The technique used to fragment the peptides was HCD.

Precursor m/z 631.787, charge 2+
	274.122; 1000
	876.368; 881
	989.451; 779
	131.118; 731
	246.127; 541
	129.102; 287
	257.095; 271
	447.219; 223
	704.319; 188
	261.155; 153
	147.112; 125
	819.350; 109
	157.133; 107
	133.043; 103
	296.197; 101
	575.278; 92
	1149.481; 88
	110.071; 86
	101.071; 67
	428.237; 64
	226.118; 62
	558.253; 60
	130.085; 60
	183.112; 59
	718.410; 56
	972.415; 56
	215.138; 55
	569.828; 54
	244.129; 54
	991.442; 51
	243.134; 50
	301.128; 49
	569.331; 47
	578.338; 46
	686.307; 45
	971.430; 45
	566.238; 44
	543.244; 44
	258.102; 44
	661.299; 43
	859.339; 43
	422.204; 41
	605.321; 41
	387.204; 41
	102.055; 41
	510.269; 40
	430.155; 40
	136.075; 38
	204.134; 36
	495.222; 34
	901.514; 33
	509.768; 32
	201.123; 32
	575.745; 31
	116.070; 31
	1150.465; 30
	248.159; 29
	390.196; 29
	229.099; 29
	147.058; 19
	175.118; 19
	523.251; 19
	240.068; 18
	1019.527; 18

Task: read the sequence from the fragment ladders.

Precursor (2+) at m/z 631.787: neutral mass 1261.559 Da.

y ions, from the C-terminus, starting at water plus a proton (19.018):
y1 147.112: +128.094 = K
y2 261.155: +114.043 = N
y3 390.196: +129.041 = E
y4 447.219: +57.023 = G
y5 575.278: +128.059 = Q
y6 704.319: +129.041 = E
y7 819.350: +115.031 = D
y8 876.368: +57.018 = G
y9 989.451: +113.083 = L/I
y10 1149.481: +160.030 = C(+57.02)
From the end of the y ladder to the whole peptide (MH+): 113.09 = L/I

From a start of one proton (1.007), the b ions read from the N-terminal end:
b2 274.122: +273.115 = tentatively C(+57.02) + L/I, or S + W, order unknown
b3 387.204: +113.082 = L/I

The match is the peptide LC(+57.02)IGDEQGENK. Its calculated mass is 1261.561 Da. The ladders do not distinguish L from I.

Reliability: 99%
Marked peaks: imm Q 101.071; imm E 102.055; y1-H2O 129.102; y1-NH3 130.085; imm C(cam) 133.043; y1 147.112; y2-NH3 244.129; a2 246.127; y2 261.155; b2 274.122; b3 387.204; y3 390.196; GDEQ internal 430.155; y4 447.219; y5-NH3 558.253; y10-H2O 2+ 566.238; y5 575.278; y6-H2O 686.307; y6 704.319; y7 819.350; y8-NH3 859.339; y8 876.368; y9-NH3 972.415; y9 989.451; y10 1149.481